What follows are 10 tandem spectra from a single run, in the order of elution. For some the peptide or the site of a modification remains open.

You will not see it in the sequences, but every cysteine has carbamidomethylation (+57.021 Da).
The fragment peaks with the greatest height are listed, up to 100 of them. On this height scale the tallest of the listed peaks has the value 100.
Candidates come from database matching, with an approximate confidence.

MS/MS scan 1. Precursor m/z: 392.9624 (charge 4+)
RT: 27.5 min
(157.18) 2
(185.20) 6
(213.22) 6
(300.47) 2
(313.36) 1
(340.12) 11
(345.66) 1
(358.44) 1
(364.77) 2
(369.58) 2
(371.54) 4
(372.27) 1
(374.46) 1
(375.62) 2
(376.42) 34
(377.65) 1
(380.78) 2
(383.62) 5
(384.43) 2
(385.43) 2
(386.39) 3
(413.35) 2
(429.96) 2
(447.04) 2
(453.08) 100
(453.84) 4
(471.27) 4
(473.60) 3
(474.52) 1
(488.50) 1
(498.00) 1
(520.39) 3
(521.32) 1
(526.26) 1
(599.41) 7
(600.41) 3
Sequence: unassigned

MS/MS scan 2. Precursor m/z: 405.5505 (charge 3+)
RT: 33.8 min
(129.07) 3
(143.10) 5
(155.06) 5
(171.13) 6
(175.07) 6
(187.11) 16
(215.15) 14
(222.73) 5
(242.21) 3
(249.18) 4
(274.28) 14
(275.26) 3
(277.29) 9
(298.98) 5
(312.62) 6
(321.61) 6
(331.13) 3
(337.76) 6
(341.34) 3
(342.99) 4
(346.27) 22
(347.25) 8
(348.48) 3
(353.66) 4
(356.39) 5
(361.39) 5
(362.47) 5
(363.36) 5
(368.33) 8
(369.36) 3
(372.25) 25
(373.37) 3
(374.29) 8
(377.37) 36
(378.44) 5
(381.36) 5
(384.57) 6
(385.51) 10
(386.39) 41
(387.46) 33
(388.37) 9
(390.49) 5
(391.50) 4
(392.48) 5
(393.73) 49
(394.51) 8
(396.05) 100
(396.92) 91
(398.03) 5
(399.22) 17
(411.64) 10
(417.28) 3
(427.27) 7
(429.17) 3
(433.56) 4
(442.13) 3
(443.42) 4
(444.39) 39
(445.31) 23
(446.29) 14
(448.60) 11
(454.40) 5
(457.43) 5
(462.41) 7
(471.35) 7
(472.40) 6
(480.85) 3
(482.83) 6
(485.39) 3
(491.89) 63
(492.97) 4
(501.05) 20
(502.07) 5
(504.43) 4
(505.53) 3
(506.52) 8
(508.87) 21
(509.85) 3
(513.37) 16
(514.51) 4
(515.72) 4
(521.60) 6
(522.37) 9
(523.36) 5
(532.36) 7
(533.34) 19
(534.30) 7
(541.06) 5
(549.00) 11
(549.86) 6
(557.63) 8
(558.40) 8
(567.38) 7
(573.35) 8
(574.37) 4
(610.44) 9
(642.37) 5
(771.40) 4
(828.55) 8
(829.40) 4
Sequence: unassigned

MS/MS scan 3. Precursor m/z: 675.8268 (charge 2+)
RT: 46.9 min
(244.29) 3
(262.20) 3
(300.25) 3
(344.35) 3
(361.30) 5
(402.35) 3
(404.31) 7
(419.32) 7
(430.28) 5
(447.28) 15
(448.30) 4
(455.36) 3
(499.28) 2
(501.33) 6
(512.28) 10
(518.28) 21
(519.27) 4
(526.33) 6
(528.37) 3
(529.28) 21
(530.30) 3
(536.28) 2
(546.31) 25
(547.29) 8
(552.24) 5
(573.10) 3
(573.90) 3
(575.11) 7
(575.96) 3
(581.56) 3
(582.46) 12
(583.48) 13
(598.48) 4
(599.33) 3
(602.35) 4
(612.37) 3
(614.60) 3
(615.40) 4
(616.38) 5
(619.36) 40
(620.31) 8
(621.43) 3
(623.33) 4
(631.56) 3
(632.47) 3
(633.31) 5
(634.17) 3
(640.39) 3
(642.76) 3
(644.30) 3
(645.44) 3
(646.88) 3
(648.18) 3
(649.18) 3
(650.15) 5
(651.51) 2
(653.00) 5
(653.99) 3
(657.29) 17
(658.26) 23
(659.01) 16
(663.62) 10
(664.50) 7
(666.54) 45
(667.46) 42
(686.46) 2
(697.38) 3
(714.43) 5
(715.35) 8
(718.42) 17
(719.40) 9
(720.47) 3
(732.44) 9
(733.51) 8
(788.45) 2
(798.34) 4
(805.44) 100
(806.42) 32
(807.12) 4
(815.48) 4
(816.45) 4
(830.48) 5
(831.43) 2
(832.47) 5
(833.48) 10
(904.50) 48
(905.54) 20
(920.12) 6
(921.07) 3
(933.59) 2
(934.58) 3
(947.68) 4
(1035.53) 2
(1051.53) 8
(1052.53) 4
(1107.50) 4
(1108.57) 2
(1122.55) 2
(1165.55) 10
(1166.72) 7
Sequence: NSDSGGTVTAGEKK (prob. 40%)
Labelled peaks:
300.25,b3-NH3
501.33,b6-NH3
518.28,b6
519.27,b6 13C
602.35,b7-NH3
615.40,y6-H2O
616.38,y6-NH3
619.36,b7
620.31,b7 13C
666.54,parent-H2O^2+
718.42,b8
719.40,b8 13C
732.44,y7
833.48,y8

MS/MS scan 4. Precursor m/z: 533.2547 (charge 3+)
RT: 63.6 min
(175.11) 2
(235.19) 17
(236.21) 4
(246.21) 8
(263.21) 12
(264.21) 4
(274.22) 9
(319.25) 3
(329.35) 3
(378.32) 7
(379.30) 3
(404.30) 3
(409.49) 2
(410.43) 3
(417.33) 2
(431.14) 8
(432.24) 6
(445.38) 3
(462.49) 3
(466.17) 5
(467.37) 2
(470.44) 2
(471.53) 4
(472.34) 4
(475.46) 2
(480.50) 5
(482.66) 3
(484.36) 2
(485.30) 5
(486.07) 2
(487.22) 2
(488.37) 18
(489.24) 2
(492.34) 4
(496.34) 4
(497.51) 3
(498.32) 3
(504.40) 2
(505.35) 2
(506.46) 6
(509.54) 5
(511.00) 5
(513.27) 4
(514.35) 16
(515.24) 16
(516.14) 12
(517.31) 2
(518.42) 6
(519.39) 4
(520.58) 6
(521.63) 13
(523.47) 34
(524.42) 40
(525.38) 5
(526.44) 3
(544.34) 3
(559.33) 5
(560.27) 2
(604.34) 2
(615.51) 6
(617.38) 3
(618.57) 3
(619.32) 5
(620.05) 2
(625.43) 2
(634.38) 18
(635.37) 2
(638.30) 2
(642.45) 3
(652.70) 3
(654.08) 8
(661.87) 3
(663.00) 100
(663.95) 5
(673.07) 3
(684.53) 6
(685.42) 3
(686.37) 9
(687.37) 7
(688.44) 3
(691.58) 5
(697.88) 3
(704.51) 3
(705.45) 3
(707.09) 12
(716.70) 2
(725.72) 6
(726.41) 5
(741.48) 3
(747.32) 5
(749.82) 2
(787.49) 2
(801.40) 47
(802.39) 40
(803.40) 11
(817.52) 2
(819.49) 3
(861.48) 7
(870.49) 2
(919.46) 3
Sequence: SWSMHPDVVNNGVR (prob. 75%)
Labelled peaks:
175.11,y1
274.22,y2
559.33,y5
560.27,y5 13C
634.38,b11^2+
663.00,y12^2+ or b12^2+

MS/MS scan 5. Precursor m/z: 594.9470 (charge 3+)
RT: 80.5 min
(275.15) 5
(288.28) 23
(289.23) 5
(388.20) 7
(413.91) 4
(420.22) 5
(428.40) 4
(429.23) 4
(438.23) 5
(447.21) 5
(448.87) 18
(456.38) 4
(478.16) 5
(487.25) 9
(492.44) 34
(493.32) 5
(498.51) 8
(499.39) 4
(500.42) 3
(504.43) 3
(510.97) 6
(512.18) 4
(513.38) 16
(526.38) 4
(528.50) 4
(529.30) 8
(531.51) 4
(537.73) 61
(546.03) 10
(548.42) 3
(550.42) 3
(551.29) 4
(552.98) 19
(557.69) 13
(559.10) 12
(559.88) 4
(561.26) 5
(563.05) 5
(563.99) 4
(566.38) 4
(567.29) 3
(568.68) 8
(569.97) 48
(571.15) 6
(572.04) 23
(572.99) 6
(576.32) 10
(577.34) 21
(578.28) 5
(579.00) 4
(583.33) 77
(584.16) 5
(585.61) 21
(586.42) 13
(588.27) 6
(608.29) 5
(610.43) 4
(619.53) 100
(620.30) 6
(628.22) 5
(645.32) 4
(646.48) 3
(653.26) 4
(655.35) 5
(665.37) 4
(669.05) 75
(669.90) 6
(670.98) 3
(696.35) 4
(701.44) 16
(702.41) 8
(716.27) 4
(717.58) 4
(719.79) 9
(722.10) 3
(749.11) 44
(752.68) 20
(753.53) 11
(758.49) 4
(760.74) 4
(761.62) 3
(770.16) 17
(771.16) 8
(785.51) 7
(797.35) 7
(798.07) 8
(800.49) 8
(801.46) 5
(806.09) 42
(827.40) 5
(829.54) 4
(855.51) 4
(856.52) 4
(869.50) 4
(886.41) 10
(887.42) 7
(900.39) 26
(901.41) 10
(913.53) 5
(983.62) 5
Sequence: GDNCVVLESVKEYDR (prob. 85%)
Precursor mass error: -3.5 ppm
Cleavages seen: 8 of 14
Labelled peaks:
447.21,b4
448.87,y7^2+
513.38,y8^2+
537.73,b10^2+ or y13^3+
546.03,b5
569.97,y9^2+
576.32,y14^3+
619.53,y10^2+
645.32,b6
669.05,y11^2+
749.11,y12^2+
758.49,b7
806.09,y13^2+

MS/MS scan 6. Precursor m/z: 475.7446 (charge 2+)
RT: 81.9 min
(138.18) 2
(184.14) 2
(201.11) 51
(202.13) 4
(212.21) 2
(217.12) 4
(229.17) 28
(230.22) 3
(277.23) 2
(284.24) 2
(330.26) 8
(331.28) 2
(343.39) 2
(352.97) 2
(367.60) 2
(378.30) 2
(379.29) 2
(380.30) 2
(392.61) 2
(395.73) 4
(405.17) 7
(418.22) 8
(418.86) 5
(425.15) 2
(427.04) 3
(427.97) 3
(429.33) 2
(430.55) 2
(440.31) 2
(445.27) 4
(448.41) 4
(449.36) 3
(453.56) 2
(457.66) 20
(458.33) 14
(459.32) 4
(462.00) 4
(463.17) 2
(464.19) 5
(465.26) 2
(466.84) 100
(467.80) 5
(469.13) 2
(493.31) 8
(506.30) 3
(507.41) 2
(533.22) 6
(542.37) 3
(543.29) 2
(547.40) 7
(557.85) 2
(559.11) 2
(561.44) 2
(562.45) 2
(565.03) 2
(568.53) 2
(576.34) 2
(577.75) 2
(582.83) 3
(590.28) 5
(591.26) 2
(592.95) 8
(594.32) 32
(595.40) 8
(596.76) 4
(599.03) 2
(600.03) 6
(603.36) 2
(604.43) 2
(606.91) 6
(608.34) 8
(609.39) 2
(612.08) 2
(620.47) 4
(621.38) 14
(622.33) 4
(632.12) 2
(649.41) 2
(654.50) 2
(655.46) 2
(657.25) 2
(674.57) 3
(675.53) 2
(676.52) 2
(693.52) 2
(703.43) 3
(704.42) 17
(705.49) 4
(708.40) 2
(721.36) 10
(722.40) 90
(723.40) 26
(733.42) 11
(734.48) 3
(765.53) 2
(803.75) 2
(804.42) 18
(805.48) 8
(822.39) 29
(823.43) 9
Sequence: LESYDPVK (prob. 85%)
Precursor mass error: -1.1 ppm
Cleavages seen: 5 of 7
Labelled peaks:
229.17,y2-NH3
330.26,b3
458.33,y4
459.32,y4 13C
466.84,parent-H2O^2+
493.31,b4
590.28,b5-H2O
591.26,b5-H2O 13C
608.34,b5
609.39,b5 13C
621.38,y5
622.33,y5 13C
708.40,y6
804.42,b7
805.48,b7 13C

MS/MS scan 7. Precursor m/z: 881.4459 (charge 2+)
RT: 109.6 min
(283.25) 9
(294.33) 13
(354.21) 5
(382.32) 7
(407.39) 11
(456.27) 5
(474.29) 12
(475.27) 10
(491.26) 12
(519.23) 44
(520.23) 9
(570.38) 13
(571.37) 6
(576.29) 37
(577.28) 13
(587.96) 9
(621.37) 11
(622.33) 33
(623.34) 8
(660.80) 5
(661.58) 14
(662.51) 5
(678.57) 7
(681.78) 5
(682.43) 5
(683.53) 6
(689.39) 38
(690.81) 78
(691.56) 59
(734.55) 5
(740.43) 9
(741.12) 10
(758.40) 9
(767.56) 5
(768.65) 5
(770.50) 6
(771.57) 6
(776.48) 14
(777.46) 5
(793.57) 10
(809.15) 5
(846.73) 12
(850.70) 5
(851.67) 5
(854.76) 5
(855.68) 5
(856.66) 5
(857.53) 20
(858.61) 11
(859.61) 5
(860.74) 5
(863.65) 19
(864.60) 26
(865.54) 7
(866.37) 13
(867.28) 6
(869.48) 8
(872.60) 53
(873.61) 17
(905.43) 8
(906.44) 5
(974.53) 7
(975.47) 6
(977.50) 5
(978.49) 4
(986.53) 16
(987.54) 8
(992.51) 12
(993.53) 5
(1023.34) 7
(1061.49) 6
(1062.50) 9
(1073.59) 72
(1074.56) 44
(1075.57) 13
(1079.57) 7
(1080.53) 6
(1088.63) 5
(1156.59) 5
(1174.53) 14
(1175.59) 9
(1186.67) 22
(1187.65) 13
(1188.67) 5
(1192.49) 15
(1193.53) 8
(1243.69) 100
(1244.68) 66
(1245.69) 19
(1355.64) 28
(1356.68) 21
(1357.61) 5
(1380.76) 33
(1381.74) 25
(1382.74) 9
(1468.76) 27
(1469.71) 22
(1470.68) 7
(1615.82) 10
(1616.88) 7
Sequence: no peptide assigned

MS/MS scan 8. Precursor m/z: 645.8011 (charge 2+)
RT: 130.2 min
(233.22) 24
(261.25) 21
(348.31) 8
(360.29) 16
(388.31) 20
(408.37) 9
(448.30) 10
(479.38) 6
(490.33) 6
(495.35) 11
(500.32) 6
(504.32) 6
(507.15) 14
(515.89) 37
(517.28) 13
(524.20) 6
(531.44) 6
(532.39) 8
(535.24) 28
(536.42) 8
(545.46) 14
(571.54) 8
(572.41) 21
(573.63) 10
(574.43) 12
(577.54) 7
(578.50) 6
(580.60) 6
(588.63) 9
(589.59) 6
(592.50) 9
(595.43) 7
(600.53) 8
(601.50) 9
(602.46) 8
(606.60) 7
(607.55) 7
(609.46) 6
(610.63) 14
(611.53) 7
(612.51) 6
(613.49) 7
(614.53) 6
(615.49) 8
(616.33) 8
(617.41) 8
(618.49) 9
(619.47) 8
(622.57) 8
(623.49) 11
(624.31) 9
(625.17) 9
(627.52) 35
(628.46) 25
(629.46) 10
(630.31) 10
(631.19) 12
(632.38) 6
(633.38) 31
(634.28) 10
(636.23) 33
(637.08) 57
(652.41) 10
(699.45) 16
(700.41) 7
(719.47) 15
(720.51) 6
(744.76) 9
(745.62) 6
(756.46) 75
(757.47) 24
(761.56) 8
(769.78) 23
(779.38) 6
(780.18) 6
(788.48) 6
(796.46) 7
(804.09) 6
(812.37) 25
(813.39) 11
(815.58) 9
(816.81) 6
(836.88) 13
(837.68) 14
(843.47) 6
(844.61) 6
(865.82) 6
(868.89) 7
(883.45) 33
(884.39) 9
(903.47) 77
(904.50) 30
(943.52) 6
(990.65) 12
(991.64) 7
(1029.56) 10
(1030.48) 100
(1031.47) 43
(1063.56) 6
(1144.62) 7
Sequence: SGGWFGGFFGGSK (prob. 95%)
Precursor mass error: +3.7 ppm
Cleavages seen: 7 of 12
Labelled peaks:
348.31,y4
360.29,a4
388.31,b4
495.35,y5
517.28,b5-H2O
535.24,b5
536.42,b5 13C
545.46,y10^2+
637.08,parent-H2O^2+
699.45,y7
700.41,y7 13C
756.46,y8
757.47,y8 13C
796.46,b8
903.47,y9
904.50,y9 13C
943.52,b9
1029.56,a11
1144.62,b12

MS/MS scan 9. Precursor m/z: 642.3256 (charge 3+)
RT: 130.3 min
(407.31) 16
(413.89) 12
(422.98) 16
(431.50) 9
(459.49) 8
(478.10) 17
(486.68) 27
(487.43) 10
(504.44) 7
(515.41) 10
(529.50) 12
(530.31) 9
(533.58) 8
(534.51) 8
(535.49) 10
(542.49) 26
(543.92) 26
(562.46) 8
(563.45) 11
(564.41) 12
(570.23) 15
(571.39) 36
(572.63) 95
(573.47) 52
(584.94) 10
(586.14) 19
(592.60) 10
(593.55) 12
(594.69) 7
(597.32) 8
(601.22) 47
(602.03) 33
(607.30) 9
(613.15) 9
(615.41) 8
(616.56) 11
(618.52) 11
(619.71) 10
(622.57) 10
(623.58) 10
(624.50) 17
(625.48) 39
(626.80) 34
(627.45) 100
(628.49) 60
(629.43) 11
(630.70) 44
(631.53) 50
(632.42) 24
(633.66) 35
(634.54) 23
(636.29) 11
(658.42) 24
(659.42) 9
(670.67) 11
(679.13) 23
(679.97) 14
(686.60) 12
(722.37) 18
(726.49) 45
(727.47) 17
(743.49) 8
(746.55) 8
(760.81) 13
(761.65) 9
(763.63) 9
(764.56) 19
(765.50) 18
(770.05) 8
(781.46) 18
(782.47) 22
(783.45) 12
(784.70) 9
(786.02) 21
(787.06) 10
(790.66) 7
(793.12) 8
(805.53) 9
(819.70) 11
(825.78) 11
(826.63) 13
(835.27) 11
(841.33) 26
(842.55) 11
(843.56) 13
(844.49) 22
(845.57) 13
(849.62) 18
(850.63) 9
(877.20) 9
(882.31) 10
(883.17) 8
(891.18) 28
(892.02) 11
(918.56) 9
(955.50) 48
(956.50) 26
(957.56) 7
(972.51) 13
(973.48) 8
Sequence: no confident match

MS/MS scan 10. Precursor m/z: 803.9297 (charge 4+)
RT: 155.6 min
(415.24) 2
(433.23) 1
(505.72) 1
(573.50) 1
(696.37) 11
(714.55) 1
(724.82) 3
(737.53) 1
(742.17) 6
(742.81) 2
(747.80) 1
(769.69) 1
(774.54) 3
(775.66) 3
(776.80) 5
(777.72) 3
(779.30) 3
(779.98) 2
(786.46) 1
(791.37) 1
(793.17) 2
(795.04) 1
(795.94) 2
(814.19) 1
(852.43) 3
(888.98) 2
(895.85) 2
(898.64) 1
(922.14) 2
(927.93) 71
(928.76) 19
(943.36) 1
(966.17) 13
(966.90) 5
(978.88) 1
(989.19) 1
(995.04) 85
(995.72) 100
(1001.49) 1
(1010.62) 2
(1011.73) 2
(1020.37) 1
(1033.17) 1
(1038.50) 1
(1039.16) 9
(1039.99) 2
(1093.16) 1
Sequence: VMSDPENLSTFINRPALAVFPPKDWVLR (prob. 85%)
Precursor mass error: +1.4 ppm
Cleavages seen: 4 of 27
Labelled peaks:
415.24,b4-H2O
852.43,y22^3+
927.93,y24^3+
966.17,y25^3+
995.04,y26^3+

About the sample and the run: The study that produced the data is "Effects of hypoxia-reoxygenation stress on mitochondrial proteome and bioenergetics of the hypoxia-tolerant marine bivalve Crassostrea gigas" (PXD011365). Species: Magallana gigas. Conditions of this sample: material: gill mitochondria; extract: phosphoprotein-enriched mitochondrial proteins. The sample was digested using trypsin. For these spectra the fragmentation method was CID. Fragment m/z values are accurate only to about 0.5.